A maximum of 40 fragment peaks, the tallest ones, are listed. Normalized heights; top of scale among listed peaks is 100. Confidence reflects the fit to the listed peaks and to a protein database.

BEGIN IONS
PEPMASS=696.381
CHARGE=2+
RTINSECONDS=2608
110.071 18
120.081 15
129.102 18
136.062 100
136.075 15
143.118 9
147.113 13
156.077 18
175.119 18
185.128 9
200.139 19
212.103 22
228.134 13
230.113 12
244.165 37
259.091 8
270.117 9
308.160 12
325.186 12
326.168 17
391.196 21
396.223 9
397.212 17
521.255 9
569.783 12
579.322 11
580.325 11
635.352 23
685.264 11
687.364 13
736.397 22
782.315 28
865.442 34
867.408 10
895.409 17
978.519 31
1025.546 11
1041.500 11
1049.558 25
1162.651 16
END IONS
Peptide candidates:
1) QTLALETPYSLR - 0.99
Modifications: none
Calculated mass: 1390.7456 Da
Cleavages seen: 7 of 11
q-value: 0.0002
Measured neutral mass: 1390.747 Da
Residues whose order the peaks leave open: Q1-T2, P8-L11
Ion assignments:
| m/z | ion |
|---|---|
| 136.075 | immonium Y |
| 175.119 | y1 |
| 212.103 | b2-H2O |
| 230.113 | b2 |
| 325.186 | b3-H2O |
| 326.168 | b3-NH3 |
| 396.223 | b4-H2O |
| 397.212 | b4-NH3 |
| 635.352 | y5 |
| 687.364 | precursor-H2O²⁺ |
| 736.397 | y6 |
| 865.442 | y7 |
| 978.519 | y8 |
| 1049.558 | y9 |
| 1162.651 | y10 |

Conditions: The protease here was trypsin. Acquired on Q Exactive with HCD.